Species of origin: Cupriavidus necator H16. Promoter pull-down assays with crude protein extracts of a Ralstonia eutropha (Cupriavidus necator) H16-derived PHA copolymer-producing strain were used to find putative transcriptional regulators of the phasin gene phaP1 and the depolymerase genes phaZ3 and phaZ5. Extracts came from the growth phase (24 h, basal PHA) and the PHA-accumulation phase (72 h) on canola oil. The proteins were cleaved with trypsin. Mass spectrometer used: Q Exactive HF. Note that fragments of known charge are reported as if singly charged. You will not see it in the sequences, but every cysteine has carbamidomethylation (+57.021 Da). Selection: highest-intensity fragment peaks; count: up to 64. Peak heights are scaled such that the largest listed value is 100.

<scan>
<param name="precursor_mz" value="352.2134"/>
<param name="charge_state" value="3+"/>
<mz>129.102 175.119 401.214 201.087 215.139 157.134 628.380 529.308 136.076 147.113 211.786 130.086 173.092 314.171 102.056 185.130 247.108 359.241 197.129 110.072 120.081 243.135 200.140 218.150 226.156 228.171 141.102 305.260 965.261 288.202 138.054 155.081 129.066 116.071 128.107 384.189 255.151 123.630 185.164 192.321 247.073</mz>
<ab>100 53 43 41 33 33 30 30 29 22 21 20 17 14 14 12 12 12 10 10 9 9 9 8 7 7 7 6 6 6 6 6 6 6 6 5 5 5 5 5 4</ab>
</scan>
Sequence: LAEIVKPER
Posterior probability: 0.99
Formula: C47H83N13O14
Share of listed intensity explained: 34%
Source protein: Ribosome-binding ATPase YchF (ychF, Q0K6G9)
Neutral mass: 1053.618 Da
Order not shown by the fragments: L1-A2, P7-E8
Peak assignments: 175.119 [y1]; 401.214 [y3]; 529.308 [y4]; 628.380 [y5]; 185.130 [b2]; 314.171 [b3]; 384.189 [y3-NH3]; 157.134 [a2]; 102.056 [E immonium]